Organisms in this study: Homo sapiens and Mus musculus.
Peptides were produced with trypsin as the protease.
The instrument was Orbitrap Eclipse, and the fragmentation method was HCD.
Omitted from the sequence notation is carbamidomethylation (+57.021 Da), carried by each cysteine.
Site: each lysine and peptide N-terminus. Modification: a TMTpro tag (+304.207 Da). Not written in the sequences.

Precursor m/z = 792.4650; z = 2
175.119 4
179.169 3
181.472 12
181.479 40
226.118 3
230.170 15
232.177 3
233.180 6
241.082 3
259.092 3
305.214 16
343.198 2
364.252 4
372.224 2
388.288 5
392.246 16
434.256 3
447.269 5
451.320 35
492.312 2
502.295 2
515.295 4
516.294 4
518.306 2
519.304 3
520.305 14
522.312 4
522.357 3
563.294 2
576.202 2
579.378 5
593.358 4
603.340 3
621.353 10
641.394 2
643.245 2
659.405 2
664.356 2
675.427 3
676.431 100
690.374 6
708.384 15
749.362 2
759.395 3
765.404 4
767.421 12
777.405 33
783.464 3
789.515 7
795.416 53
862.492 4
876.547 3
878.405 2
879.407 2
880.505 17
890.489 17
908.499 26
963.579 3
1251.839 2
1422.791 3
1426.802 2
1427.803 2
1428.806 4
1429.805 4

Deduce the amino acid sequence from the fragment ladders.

At charge 2+, a precursor m/z of 792.4650 gives a neutral mass of 1582.915 Da.

The y ions, taken from the C-terminus, build up from water plus a proton (19.018):
y1 451.320: +432.302 = K(+304.21)
y2 579.378: +128.058 = Q
y3 676.431: +97.053 = P
y4 789.515: +113.084 = L/I
y5 876.547: +87.032 = S
y6 963.579: +87.032 = S
Final y -> MH+: 620.34 = perhaps C(+57.02) + R, after taking off the terminal +304.21 (order unknown)

b series, N-terminal residue first, counted from a proton (1.007):
b1 392.246: +391.239 = S with the terminal +304.21
b2 520.305: +128.059 = Q
b3 621.353: +101.048 = T
b4 708.384: +87.031 = S
b5 795.416: +87.032 = S
b6 908.499: +113.083 = L/I
Last b ion to MH+ minus water: 657.41 = residues left unassigned

Match: SQTSSIPQK, calculated mass 1582.918 Da. The mass differences alone cannot distinguish L from I.

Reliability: 99%
Annotated peaks:
451.320 y1 +K
579.378 y2 +Q
676.431 y3 +P
789.515 y4 +I
876.547 y5 +S
963.579 y6 +S
392.246 b1 +S
520.305 b2 +Q
621.353 b3 +T
708.384 b4 +S
795.416 b5 +S
908.499 b6 +I
659.405 y3-NH3
502.295 b2-H2O
603.340 b3-H2O
690.374 b4-H2O
777.405 b5-H2O
890.489 b6-H2O
364.252 a1
492.312 a2
593.358 a3
767.421 a5
880.505 a6
783.464 precursor-H2O^2
226.118 int. PQ
305.214 cleaved tag